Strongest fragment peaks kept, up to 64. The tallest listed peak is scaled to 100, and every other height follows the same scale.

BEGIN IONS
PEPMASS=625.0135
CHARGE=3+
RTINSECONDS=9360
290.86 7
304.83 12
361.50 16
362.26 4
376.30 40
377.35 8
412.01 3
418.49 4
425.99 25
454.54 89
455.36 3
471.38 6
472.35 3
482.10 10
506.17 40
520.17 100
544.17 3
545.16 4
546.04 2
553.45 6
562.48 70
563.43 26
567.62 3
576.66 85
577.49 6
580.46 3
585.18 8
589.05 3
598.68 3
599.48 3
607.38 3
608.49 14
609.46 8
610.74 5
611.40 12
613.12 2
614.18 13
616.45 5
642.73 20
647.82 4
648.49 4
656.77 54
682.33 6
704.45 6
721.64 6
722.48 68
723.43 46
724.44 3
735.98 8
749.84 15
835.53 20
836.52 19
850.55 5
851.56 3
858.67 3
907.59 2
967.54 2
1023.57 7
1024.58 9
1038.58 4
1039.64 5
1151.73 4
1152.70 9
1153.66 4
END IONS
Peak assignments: 376.30 y1 +K(tmt) | 562.48 y2 +W | 722.48 y3 +C(cam) | 835.53 y4 +L | 1023.57 y6 +GM | 1152.70 y7 +E | 506.17 y10^3 +LHL | 471.38 b2 +(tmt)-QL | 608.49 b3 +H | 304.83 b3^2 | 721.64 b4 +L | 361.50 b4^2 | 850.55 b5 +E | 425.99 b5^2 | 907.59 b6 +G | 454.54 b6^2 | 1038.58 b7 +M | 520.17 b7^2 | 1151.73 b8 +L | 576.66 b8^2 | 656.77 b9^2 +C(cam) | 580.46 a3 | 377.35 y1 isotope | 563.43 y2 isotope | 851.56 b5 isotope | 1153.66 y7 isotope
Likeliest peptide: (tmt)-QLHLEGMLC(cam)WK(tmt)
Assignment confidence: near certain
Runners-up: none found
PTMs: a TMT 6/10/11-plex tag on the N-terminus, carbamidomethylation on C9 and a TMT 6/10/11-plex tag on K11
Monoisotopic mass: 1872.0156 Da
Precursor mass error: +1.7 ppm
Explained intensity: 73%
Species: Homo sapiens

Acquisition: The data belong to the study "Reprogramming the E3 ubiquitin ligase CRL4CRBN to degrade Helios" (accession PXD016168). Sample from Homo sapiens. The peptides come from proteins digested with trypsin. Recorded with CID fragmentation (instrument: Orbitrap Fusion Lumos). Fragment tolerance: 0.5 m/z.